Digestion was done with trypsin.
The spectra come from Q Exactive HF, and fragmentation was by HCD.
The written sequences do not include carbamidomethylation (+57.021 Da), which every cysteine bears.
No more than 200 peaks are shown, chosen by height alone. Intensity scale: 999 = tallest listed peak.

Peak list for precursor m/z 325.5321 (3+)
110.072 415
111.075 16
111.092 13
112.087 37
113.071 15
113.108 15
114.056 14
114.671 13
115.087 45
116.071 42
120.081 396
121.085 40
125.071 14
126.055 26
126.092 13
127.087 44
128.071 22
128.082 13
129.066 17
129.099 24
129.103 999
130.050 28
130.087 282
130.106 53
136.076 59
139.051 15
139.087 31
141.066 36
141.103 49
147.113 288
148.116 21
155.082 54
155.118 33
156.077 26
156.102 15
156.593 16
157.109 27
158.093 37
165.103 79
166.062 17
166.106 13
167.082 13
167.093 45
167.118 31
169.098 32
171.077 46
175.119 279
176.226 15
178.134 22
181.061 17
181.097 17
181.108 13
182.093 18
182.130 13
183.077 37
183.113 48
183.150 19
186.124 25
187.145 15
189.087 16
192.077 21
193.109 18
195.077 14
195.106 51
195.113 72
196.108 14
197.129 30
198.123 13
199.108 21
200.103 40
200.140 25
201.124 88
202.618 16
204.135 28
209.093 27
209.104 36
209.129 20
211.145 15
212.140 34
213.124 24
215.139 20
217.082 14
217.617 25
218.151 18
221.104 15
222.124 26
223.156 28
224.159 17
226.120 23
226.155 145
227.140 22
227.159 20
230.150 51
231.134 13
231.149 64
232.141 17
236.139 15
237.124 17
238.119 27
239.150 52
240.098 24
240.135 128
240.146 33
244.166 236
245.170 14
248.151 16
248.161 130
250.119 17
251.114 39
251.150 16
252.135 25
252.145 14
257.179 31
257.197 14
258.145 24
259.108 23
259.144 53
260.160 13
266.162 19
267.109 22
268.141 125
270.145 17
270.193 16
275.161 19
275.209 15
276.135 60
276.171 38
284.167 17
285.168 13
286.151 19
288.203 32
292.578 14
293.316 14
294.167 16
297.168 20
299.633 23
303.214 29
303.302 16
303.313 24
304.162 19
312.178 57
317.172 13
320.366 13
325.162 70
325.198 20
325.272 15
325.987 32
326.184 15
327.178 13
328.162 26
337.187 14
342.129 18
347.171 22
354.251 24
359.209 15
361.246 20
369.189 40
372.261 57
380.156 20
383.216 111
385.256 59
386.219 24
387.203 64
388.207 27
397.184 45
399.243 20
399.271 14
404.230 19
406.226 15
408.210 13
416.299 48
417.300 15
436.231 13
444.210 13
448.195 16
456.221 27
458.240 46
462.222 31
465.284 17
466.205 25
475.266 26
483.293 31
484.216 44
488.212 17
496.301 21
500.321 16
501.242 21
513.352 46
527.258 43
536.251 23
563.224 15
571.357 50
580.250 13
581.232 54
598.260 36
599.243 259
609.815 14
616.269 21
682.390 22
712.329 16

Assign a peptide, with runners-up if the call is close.
KFQAQKPK (very high, 99%)

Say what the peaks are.
y1 147.113
y2 244.166
y3 372.261
y4 500.321
y5 571.357
b2 276.171
b3 404.230
b3++ 202.618
b4 475.266
y1-H2O 129.103
y1-NH3 130.087
y2-H2O 226.155
y2-NH3 227.140
y3-H2O 354.251
y4-NH3 483.293
y6-NH3 682.390
b2-NH3 259.144
b3-H2O 386.219
b3-NH3 387.203
b4-NH3 458.240
b7-NH3++ 406.226
internal QAQ 328.162
internal FQA 347.171
imm(F) 120.081
imm(F) M+1 121.085
y1-H2O M+1 130.106
y1 M+1 148.116
y2-H2O M+1 227.159
y2 M+1 245.170
b3-NH3 M+1 388.207

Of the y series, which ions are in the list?
y1, y2, y3, y4 and y5.